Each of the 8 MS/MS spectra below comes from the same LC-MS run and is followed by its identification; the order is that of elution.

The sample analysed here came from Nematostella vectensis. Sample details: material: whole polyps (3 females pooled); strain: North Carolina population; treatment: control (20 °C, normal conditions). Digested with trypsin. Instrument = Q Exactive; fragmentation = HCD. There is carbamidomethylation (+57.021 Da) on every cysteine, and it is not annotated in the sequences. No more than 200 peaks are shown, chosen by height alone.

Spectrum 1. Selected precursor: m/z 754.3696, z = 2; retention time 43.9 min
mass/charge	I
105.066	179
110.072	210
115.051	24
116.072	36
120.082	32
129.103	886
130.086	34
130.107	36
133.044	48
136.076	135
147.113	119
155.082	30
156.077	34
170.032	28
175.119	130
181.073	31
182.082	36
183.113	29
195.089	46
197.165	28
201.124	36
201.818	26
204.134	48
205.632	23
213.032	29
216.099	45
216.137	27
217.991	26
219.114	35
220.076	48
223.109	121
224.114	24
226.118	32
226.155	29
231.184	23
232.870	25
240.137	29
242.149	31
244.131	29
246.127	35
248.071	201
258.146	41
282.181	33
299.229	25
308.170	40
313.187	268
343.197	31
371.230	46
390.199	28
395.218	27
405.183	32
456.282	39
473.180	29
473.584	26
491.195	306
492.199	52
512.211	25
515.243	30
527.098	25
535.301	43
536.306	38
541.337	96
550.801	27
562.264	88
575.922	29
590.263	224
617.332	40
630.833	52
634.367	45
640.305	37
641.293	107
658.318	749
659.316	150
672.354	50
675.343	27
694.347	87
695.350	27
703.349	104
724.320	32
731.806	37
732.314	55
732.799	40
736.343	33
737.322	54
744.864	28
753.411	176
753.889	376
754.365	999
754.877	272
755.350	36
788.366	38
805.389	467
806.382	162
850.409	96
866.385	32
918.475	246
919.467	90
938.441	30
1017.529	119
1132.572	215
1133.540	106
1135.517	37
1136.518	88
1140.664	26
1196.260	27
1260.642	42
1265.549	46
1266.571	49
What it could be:
1) SCKDVIFPGNNEK	almost certain, 99%
Peak identities:
m/z 120.08: imm. F
m/z 129.10: y1-18
m/z 130.09: y1-17
m/z 130.11: y1-18 isotope
m/z 133.04: imm. C(cam)
m/z 147.11: y1
m/z 155.08: internal PG
m/z 216.14: internal KD-28
m/z 220.08: a2
m/z 244.13: internal KD
m/z 248.07: b2
m/z 258.15: y2-18
m/z 343.20: internal KDV
m/z 390.20: y3
m/z 456.28: internal KDVI
m/z 473.18: b4-18
m/z 491.20: b4
m/z 492.20: b4 isotope
m/z 512.21: internal PGNNE
m/z 562.26: a5
m/z 590.26: b5
m/z 630.83: y11^2
m/z 640.31: y6-18
m/z 641.29: y6-17
m/z 658.32: y6
m/z 659.32: y6 isotope
m/z 703.35: b6
m/z 754.37: parent^2
m/z 788.37: y7-17
m/z 805.39: y7
m/z 850.41: b7
m/z 918.48: y8
m/z 1017.53: y9
m/z 1132.57: y10

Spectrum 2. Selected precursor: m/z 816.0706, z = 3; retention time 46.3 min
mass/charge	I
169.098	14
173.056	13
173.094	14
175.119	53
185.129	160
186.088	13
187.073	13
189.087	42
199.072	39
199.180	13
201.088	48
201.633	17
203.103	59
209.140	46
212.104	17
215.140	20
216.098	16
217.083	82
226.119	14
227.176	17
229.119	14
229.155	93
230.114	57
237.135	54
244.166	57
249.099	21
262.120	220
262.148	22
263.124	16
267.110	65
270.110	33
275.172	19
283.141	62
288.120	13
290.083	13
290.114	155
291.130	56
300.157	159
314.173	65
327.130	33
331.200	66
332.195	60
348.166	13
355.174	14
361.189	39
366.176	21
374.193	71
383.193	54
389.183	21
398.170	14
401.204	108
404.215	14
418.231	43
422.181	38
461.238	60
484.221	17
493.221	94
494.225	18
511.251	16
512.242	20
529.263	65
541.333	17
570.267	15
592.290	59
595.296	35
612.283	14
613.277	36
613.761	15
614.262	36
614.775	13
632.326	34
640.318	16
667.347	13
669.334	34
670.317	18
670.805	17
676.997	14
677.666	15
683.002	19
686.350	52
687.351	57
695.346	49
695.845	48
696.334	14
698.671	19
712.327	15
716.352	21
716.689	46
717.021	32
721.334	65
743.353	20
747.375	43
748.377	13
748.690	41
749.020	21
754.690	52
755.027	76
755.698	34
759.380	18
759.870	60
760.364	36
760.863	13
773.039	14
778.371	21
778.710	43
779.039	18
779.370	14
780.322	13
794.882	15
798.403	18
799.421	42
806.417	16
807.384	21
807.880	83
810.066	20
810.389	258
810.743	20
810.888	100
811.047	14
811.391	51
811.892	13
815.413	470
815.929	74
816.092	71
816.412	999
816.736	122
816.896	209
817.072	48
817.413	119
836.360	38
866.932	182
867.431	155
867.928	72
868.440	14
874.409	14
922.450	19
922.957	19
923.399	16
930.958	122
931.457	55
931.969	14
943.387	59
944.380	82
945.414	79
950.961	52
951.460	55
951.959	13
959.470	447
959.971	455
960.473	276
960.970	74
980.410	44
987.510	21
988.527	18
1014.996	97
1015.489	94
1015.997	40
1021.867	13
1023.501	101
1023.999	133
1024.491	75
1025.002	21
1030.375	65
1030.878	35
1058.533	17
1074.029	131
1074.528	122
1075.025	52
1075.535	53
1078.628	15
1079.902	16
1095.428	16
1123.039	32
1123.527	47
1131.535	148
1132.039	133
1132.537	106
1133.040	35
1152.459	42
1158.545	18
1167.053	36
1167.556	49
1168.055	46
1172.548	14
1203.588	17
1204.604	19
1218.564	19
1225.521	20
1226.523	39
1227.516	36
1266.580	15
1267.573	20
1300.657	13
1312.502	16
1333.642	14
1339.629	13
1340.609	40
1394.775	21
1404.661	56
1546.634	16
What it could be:
1) LADTQGQLTEAEKQADESERAR	almost certain, 99%
Peak identities:
m/z 173.09: internal EA-28
m/z 175.12: y1
m/z 185.13: b2
m/z 186.09: internal QG
m/z 187.07: internal AD
m/z 189.09: internal DT-28
m/z 199.07: internal DT-18
m/z 201.09: internal EA
m/z 201.63: y3^2
m/z 212.10: internal TQ-18
m/z 215.14: internal LT
m/z 217.08: internal DT
m/z 230.11: internal TQ
m/z 270.11: internal ADT-18
m/z 288.12: internal ADT
m/z 300.16: b3
m/z 374.19: y6^2
m/z 383.19: b4-18
m/z 401.20: b4
m/z 511.25: b5-18
m/z 512.24: b5-17
m/z 529.26: b5
m/z 595.30: y10^2
m/z 695.35: y12^2
m/z 695.85: y12^2 isotope
m/z 696.33: b7-18
m/z 716.35: y19^3
m/z 716.69: y19^3 isotope
m/z 717.02: y19^3 2nd isotope
m/z 747.38: y6
m/z 748.38: y6 isotope
m/z 754.69: y20^3
m/z 755.03: y20^3 isotope
m/z 759.87: y13^2
m/z 778.37: y21^3
m/z 778.71: y21^3 isotope
m/z 779.04: y21^3 2nd isotope
m/z 779.37: y21^3 3rd isotope
m/z 810.07: parent-18^3
m/z 810.39: y14^2
m/z 810.89: y14^2 isotope
m/z 811.39: y14^2 2nd isotope
m/z 811.89: y14^2 3rd isotope
m/z 866.93: y15^2
m/z 867.43: y15^2 isotope
m/z 867.93: y15^2 2nd isotope
m/z 922.45: y16-17^2
m/z 922.96: y16-17^2 isotope
m/z 930.96: y16^2
m/z 931.46: y16^2 isotope
m/z 950.96: y17-17^2
m/z 951.46: y17-17^2 isotope
m/z 951.96: y17-17^2 2nd isotope
m/z 959.47: y17^2
m/z 959.97: y17^2 isotope
m/z 960.47: y17^2 2nd isotope
m/z 960.97: y17^2 3rd isotope
m/z 1015.00: y18-17^2
m/z 1015.49: y18-17^2 isotope
m/z 1016.00: y18-17^2 2nd isotope
m/z 1023.50: y18^2
m/z 1024.00: y18^2 isotope
m/z 1074.03: y19^2
m/z 1074.53: y19^2 isotope
m/z 1075.03: y19^2 2nd isotope
m/z 1075.54: y19^2 3rd isotope
m/z 1123.04: y20-17^2
m/z 1131.54: y20^2
m/z 1132.04: y20^2 isotope
m/z 1132.54: y20^2 2nd isotope
m/z 1133.04: y20^2 3rd isotope
m/z 1158.55: y21-17^2
m/z 1167.05: y21^2
m/z 1167.56: y21^2 isotope
m/z 1168.06: y21^2 2nd isotope

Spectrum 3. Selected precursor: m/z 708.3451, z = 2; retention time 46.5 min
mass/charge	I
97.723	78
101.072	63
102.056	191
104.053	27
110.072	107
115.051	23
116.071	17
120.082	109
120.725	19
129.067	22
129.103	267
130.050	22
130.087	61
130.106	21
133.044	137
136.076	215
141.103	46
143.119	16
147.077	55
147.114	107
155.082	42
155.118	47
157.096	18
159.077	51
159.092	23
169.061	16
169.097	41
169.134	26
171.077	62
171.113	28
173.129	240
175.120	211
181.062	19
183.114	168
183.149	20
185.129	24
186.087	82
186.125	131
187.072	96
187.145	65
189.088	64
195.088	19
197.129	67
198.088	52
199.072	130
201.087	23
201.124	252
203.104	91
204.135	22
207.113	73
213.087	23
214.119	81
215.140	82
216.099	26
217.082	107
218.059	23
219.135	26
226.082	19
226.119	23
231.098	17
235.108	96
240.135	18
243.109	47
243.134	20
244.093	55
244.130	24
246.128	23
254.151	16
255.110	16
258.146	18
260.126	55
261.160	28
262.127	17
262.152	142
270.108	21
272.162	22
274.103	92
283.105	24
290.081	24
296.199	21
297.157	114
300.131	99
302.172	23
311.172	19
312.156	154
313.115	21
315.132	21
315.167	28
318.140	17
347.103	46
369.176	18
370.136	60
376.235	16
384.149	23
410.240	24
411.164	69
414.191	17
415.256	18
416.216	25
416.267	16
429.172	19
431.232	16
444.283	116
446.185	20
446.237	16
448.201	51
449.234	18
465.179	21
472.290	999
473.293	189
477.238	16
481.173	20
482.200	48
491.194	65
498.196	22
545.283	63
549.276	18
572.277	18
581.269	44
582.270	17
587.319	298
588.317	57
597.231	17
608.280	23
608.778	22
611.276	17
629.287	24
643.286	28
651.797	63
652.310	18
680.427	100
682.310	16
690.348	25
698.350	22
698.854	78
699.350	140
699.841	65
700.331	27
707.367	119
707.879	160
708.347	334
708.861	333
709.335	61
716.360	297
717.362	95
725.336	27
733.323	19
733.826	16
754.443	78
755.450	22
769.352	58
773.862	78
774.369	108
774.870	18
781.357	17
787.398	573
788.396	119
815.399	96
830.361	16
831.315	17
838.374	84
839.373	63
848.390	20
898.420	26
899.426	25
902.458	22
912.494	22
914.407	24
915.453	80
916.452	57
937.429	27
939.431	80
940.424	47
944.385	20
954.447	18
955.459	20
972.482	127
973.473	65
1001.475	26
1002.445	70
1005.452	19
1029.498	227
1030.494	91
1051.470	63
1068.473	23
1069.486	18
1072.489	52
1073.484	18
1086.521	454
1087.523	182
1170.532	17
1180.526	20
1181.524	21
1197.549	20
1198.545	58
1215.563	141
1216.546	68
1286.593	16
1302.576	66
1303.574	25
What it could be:
1) LSEGGGQAEDPLSR	almost certain, 99%
Peak identities:
m/z 101.07: imm. Q
m/z 102.06: imm. E
m/z 115.05: internal GG
m/z 159.08: internal EG-28
m/z 169.06: internal EG-18
m/z 173.13: a2
m/z 175.12: y1
m/z 183.11: b2-18
m/z 186.09: internal GQ
m/z 187.07: internal EG
m/z 189.09: internal SE-28
m/z 199.07: internal SE-18
m/z 201.09: internal AE
m/z 201.12: b2
m/z 213.09: internal DP
m/z 217.08: internal SE
m/z 226.08: internal EGG-18
m/z 243.11: internal GGQ
m/z 244.09: internal EGG
m/z 262.15: y2
m/z 274.10: internal SEG
m/z 300.13: internal GGGQ
m/z 302.17: a3
m/z 312.16: b3-18
m/z 369.18: b4-18
m/z 472.29: y4
m/z 473.29: y4 isotope
m/z 587.32: y5
m/z 588.32: y5 isotope
m/z 608.28: y12^2
m/z 608.78: y12^2 isotope
m/z 611.28: b7-18
m/z 629.29: b7
m/z 643.29: y13-17^2
m/z 651.80: y13^2
m/z 682.31: b8-18
m/z 698.35: y6-18
m/z 700.33: b8
m/z 708.35: parent^2
m/z 716.36: y6
m/z 717.36: y6 isotope
m/z 787.40: y7
m/z 788.40: y7 isotope
m/z 898.42: y8-17
m/z 899.43: y8-17 isotope
m/z 915.45: y8
m/z 916.45: y8 isotope
m/z 955.46: y9-17
m/z 972.48: y9
m/z 1029.50: y10
m/z 1030.49: y10 isotope
m/z 1086.52: y11
m/z 1087.52: y11 isotope
m/z 1197.55: y12-18
m/z 1198.55: y12-17
m/z 1215.56: y12

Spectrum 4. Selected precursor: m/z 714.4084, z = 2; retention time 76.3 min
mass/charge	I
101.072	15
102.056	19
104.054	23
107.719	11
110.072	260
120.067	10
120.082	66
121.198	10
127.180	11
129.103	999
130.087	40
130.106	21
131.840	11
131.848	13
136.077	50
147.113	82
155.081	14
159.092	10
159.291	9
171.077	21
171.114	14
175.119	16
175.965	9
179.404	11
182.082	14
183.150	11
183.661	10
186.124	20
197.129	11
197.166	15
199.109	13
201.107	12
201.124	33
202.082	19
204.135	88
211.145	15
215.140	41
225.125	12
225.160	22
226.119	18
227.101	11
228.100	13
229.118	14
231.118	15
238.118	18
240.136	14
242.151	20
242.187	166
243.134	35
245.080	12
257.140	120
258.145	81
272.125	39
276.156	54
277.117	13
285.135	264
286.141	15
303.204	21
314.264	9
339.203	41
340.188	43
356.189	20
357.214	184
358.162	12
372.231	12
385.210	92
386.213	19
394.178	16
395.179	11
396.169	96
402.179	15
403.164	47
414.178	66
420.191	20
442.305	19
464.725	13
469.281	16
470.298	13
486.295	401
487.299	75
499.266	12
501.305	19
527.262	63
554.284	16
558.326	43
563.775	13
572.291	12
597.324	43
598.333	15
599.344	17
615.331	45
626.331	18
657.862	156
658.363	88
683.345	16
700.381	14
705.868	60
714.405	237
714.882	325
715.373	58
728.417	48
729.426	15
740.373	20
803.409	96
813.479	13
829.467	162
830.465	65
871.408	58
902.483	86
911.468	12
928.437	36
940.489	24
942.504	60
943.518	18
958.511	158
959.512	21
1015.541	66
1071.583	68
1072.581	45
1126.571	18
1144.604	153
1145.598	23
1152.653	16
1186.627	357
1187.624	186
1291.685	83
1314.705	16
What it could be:
1) IKDLETLEPLEK	almost certain, 99%
Peak identities:
m/z 102.06: imm. E
m/z 129.10: y1-18
m/z 130.09: y1-17
m/z 130.11: y1-18 isotope
m/z 147.11: y1
m/z 225.16: b2-17
m/z 242.19: b2
m/z 258.15: y2-18
m/z 276.16: y2
m/z 339.20: b3-18
m/z 340.19: b3-17
m/z 357.21: b3
m/z 358.16: internal DLE
m/z 442.31: a4
m/z 470.30: b4
m/z 486.30: y4
m/z 487.30: y4 isotope
m/z 597.32: y5-18
m/z 599.34: b5
m/z 615.33: y5
m/z 657.86: y11^2
m/z 658.36: y11^2 isotope
m/z 700.38: b6
m/z 714.41: parent^2
m/z 728.42: y6
m/z 729.43: y6 isotope
m/z 813.48: b7
m/z 829.47: y7
m/z 830.47: y7 isotope
m/z 940.49: y8-18
m/z 942.50: b8
m/z 958.51: y8
m/z 959.51: y8 isotope
m/z 1071.58: y9
m/z 1072.58: y9 isotope
m/z 1152.65: b10
m/z 1186.63: y10
m/z 1187.62: y10 isotope
m/z 1314.71: y11

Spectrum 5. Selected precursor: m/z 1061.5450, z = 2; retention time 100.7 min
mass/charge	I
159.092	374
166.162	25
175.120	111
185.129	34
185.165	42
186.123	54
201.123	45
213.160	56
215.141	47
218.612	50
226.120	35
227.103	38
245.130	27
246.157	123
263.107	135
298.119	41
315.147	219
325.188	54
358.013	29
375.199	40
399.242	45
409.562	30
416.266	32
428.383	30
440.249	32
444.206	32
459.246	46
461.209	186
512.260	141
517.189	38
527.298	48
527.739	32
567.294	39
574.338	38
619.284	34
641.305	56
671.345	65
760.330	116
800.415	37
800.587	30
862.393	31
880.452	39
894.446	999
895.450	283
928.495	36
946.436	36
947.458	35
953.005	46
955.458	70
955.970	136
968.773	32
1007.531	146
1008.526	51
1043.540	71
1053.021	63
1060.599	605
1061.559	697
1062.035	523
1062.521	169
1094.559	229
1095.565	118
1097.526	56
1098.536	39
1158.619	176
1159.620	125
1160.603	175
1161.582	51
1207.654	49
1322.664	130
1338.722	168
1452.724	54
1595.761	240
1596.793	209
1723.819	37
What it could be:
1) VLWQGSEDLSLPGVEHEAR	almost certain, 99%
Peak identities:
m/z 159.09: imm. W
m/z 175.12: y1
m/z 185.17: a2
m/z 201.12: internal LS
m/z 213.16: b2
m/z 246.16: y2
m/z 315.15: internal WQ
m/z 375.20: y3
m/z 399.24: b3
m/z 512.26: y4
m/z 527.30: b4
m/z 567.29: b5-17
m/z 641.31: y5
m/z 671.35: b6
m/z 894.45: y8
m/z 895.45: y8 isotope
m/z 955.46: y17^2
m/z 1007.53: y9
m/z 1008.53: y9 isotope
m/z 1053.02: parent-17^2
m/z 1094.56: y10
m/z 1095.57: y10 isotope
m/z 1097.53: b10-18
m/z 1098.54: b10-18 isotope
m/z 1207.65: y11
m/z 1322.66: y12
m/z 1595.76: y15
m/z 1723.82: y16

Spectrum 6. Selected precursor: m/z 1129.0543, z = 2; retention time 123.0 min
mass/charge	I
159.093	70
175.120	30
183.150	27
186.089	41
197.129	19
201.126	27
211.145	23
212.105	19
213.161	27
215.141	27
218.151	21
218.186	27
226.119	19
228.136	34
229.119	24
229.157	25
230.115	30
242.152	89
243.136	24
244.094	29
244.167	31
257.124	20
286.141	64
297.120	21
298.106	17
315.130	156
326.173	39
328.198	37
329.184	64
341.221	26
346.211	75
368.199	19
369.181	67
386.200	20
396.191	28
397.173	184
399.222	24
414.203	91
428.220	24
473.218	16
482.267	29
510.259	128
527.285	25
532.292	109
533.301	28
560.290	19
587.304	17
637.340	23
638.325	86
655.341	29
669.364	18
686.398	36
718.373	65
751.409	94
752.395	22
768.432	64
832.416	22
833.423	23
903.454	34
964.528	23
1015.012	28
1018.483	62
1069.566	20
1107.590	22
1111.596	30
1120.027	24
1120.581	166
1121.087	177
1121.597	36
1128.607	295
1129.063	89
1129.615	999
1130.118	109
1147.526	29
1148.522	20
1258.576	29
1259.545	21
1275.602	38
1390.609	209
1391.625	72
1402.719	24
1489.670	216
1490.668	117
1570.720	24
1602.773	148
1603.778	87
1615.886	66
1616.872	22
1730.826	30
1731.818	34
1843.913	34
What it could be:
1) QGEVLQIVDQEDANWWQAK	almost certain, 99%
Peak identities:
m/z 159.09: imm. W
m/z 186.09: b2
m/z 201.13: y2-17
m/z 213.16: internal VL
m/z 218.15: y2
m/z 229.12: internal EV
m/z 242.15: internal LQ
m/z 244.09: internal DQ
m/z 286.14: internal GEV
m/z 297.12: b3-18
m/z 298.11: b3-17
m/z 315.13: b3
m/z 328.20: y3-18
m/z 329.18: y3-17
m/z 341.22: internal VLQ
m/z 346.21: y3
m/z 396.19: b4-18
m/z 397.17: b4-17
m/z 414.20: b4
m/z 510.26: b5-17
m/z 527.29: b5
m/z 532.29: y4
m/z 637.34: b6-18
m/z 638.33: b6-17
m/z 655.34: b6
m/z 718.37: y5
m/z 751.41: b7-17
m/z 768.43: b7
m/z 832.42: y6
m/z 833.42: y6 isotope
m/z 903.45: y7
m/z 1018.48: y8
m/z 1129.06: parent^2
m/z 1147.53: y9
m/z 1148.52: y9 isotope
m/z 1390.61: y11
m/z 1391.63: y11 isotope
m/z 1489.67: y12
m/z 1490.67: y12 isotope
m/z 1602.77: y13
m/z 1603.78: y13 isotope
m/z 1730.83: y14
m/z 1731.82: y14 isotope
m/z 1843.91: y15

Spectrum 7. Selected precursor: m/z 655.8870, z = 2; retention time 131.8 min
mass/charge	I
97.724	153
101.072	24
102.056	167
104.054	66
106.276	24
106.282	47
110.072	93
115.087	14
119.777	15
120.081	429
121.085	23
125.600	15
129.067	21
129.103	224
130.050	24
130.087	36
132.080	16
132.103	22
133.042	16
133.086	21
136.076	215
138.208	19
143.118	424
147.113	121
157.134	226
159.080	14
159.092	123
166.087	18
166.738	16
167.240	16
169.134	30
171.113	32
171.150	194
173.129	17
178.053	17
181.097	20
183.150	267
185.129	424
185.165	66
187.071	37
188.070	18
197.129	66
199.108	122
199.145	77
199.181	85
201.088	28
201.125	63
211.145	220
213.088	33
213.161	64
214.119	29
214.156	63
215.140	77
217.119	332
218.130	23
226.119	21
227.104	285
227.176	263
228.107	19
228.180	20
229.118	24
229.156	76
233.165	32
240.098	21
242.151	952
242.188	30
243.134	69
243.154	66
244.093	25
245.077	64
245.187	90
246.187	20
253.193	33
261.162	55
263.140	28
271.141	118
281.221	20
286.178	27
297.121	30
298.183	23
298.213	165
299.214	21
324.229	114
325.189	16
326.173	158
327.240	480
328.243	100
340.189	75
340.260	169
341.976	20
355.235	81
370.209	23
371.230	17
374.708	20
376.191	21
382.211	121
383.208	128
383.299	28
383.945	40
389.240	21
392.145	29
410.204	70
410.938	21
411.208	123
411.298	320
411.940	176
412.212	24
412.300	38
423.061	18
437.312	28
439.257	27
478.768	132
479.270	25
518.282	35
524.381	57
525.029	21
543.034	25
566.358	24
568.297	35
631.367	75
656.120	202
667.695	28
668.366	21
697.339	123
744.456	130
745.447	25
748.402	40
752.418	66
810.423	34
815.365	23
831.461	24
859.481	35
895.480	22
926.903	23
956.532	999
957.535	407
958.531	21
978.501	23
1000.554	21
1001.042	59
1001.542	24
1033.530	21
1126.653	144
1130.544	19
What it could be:
1) LAGIPDLLEELK	almost certain, 99%
Peak identities:
m/z 102.06: imm. E
m/z 129.10: y1-18
m/z 130.09: y1-17
m/z 147.11: y1
m/z 157.13: a2
m/z 185.13: b2
m/z 214.16: a3
m/z 242.15: b3
m/z 242.19: y2-18
m/z 243.15: b3 isotope
m/z 326.17: internal IPD
m/z 327.24: a4
m/z 328.24: a4 isotope
m/z 355.24: b4
m/z 371.23: y3-18
m/z 389.24: y3
m/z 439.26: internal IPDL
m/z 478.77: y8^2
m/z 479.27: y8^2 isotope
m/z 518.28: y4
m/z 568.30: internal PDLLE
m/z 631.37: y5
m/z 697.34: internal PDLLEE
m/z 744.46: y6
m/z 859.48: y7
m/z 956.53: y8
m/z 957.54: y8 isotope
m/z 958.53: y8 2nd isotope

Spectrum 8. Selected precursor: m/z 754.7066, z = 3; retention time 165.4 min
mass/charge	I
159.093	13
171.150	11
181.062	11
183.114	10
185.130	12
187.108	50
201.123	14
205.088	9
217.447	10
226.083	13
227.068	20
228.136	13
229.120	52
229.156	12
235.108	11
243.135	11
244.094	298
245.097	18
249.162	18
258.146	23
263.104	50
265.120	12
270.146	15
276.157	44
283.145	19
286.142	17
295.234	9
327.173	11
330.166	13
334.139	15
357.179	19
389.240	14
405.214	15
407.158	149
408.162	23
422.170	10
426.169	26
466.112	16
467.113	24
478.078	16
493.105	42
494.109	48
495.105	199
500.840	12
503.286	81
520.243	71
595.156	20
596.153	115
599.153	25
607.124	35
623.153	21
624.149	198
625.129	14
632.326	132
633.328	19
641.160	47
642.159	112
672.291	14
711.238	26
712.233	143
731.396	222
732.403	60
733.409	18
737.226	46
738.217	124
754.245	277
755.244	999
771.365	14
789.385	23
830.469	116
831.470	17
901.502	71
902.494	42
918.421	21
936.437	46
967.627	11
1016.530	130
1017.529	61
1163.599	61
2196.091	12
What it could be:
1) DQYLSTVEYFDAVVENLEK	almost certain, 99%
Peak identities:
m/z 183.11: internal LS-18
m/z 201.12: internal LS
m/z 226.08: b2-18
m/z 227.07: b2-17
m/z 228.14: internal NL
m/z 229.12: internal VE
m/z 235.11: internal FD-28
m/z 243.14: internal LE
m/z 244.09: b2
m/z 245.10: b2 isotope
m/z 258.15: y2-18
m/z 263.10: internal FD
m/z 276.16: y2
m/z 286.14: internal DAV
m/z 330.17: internal TVE
m/z 334.14: internal FDA
m/z 357.18: internal ENL
m/z 389.24: y3
m/z 405.21: internal QYL
m/z 407.16: b3
m/z 408.16: b3 isotope
m/z 426.17: internal YFD
m/z 503.29: y4
m/z 520.24: b4
m/z 632.33: y5
m/z 633.33: y5 isotope
m/z 731.40: y6
m/z 732.40: y6 isotope
m/z 733.41: y6 2nd isotope
m/z 789.39: b7-18
m/z 830.47: y7
m/z 831.47: y7 isotope
m/z 901.50: y8
m/z 918.42: b8-18
m/z 936.44: b8
m/z 1016.53: y9
m/z 1017.53: y9 isotope
m/z 1163.60: y10